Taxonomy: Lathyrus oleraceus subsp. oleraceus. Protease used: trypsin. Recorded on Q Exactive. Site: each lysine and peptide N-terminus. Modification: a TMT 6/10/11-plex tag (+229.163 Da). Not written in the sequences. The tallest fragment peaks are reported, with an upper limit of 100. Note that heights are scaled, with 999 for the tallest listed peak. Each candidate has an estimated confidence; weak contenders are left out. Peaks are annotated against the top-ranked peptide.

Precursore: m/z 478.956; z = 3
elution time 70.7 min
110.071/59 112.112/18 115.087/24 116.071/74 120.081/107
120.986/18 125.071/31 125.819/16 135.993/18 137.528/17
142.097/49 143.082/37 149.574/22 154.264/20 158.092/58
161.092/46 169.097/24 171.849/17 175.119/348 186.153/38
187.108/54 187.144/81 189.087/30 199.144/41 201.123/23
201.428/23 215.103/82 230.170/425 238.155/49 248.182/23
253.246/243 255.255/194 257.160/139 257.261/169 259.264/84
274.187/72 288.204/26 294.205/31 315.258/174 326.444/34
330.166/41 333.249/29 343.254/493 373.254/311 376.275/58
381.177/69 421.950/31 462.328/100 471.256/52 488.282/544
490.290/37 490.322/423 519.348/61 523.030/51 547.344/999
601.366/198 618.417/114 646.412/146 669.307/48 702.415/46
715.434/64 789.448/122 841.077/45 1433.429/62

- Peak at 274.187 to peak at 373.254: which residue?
  Difference 99.067, in line with valine (V) (residue mass 99.068).

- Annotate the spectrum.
  120.081 F immonium, 158.092 y1-NH3, 161.092 internal ST-CO, 169.097 internal VS-H2O, 175.119 y1, 187.108 internal VS, 189.087 internal ST, 199.144 internal VV, 215.103 internal DV, 230.170 whole tag, 257.160 y2-NH3, 274.187 y2, 315.258 a1, 330.166 internal TLD, 343.254 b1, 373.254 y3, 462.328 a2, 471.256 y4-NH3, 488.282 y4, 490.322 b2, 519.348 a3, 547.344 b3, 601.366 y5, 618.417 a4, 646.412 b4, 702.415 y6, 715.434 b5-H2O, 789.448 y7

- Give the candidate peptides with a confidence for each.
  LFGVSTLDVVR - high, 99%

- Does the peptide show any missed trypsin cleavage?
  Missed sites: 0.

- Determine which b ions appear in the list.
  b1, b2, b3 and b4.